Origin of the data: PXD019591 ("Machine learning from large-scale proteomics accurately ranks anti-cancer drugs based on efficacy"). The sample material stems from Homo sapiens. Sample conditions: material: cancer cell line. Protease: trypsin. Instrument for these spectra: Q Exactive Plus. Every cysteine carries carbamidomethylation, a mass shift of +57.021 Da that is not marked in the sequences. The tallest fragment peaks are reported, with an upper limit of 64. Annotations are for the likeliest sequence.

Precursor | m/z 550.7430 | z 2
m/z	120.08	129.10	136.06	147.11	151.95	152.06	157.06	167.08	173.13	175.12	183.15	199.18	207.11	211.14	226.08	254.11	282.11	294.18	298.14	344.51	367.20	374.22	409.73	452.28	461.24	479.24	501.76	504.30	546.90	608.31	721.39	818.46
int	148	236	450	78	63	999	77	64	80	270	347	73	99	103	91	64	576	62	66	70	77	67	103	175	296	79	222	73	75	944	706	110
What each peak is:
| m/z | ion |
|---|---|
| 175.12 | y1 +R |
| 374.22 | y3 +AQ |
| 461.24 | y4 +S |
| 608.31 | y5 +F |
| 721.39 | y6 +L |
| 818.46 | y7 +P |
| 409.73 | y7^2 |
| 282.11 | b3-H3PO4 |
| 501.76 | precursor-H3PO4^2 |
| 183.15 | int PL-CO |
| 211.14 | int PL |
| 120.08 | immonium F |
Best candidate: S[+79.9663]DPLFSAQR 99%
Mods: phosphorylation on S1
Precursor error: +1.4 ppm
Bond coverage: 6 of 8
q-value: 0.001
Protein match: Set1/Ash2 histone methyltransferase complex subunit ASH2 (ASH2L, Q9UBL3)
Location: 316-324
Precursor neutral mass: 1099.471 Da
Order not shown by the fragments: S1-D2, A7-Q8